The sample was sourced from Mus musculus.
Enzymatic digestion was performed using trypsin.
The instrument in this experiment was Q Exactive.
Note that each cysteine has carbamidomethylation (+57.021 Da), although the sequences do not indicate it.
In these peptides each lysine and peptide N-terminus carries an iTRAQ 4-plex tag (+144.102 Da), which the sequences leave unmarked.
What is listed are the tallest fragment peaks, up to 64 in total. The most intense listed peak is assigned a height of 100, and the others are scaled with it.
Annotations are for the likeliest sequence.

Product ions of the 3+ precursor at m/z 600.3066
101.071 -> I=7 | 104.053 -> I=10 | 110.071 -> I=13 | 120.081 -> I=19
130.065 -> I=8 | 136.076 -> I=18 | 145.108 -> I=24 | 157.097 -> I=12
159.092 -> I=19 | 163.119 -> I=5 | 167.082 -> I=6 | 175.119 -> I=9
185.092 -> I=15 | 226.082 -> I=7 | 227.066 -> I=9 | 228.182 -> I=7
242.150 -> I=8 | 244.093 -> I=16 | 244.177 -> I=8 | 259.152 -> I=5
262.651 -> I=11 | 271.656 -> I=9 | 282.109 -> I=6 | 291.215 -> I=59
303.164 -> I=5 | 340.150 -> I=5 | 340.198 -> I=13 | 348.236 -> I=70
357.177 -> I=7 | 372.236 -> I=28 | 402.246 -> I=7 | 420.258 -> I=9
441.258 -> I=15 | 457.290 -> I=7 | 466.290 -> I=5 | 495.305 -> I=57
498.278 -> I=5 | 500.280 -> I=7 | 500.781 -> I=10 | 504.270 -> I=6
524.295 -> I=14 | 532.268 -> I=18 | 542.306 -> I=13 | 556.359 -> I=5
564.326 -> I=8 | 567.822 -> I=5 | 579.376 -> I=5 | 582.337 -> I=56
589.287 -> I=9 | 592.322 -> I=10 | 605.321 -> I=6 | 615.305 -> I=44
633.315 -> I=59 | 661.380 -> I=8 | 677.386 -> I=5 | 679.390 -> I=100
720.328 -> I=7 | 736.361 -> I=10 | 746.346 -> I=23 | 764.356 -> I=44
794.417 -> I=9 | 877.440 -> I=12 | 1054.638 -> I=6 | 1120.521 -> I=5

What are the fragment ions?
101.071 → imm. Q
104.053 → imm. M
120.081 → imm. F
145.108 → whole tag
157.097 → PS-CO internal
167.082 → PS-H2O internal
185.092 → PS internal
242.150 → LQ internal
244.093 → QD internal
244.177 → b1
291.215 → y1
340.198 → y5²⁺
348.236 → y2
357.177 → LQD internal
372.236 → b2
495.305 → y3
504.270 → a3
532.268 → b3
564.326 → y4-H2O
582.337 → y4
605.321 → a4
615.305 → b4-H2O
633.315 → b4
661.380 → y5-H2O
679.390 → y5
736.361 → a5
746.346 → b5-H2O
764.356 → b5
794.417 → y6
877.440 → b6
1120.521 → b8

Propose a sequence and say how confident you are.
VQCTMLQDPSFGK [0.99]

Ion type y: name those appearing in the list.
y1, y2, y3, y4, y5 and y6.

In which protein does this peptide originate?
Membrane cofactor protein (Cd46, O88174), residues 107 to 119.

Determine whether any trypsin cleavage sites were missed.
The peptide contains none.